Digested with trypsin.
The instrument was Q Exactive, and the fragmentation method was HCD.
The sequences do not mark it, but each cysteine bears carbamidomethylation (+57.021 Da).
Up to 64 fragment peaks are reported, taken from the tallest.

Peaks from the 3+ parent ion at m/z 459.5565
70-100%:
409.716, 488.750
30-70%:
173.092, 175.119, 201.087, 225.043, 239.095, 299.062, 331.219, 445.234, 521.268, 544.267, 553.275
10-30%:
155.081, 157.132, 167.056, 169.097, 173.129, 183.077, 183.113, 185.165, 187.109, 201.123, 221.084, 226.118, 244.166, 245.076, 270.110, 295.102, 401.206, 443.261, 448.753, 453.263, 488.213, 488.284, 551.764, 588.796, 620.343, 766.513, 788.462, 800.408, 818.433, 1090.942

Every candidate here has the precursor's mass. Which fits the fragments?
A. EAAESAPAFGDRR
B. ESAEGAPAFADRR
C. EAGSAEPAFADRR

Which one? A, EAAESAPAFGDRR. In terms of matched b and y ions, the counts are 9 for A, 2 for B and 4 for C.

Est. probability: 99%
Annotated peaks:
409.716	y_7^2+
488.750	y_9^2+
173.092	a_2
544.267	y_10-H2O^2+
175.119	y_1
445.234	y_8^2+
201.087	b_2
553.275	y_10^2+
331.219	y_2
588.796	y_11^2+
488.213	internal-PAFGD
169.097	internal-AP
183.077	b_2-H2O
401.206	y_7-NH3^2+
800.408	y_7-H2O
818.433	y_7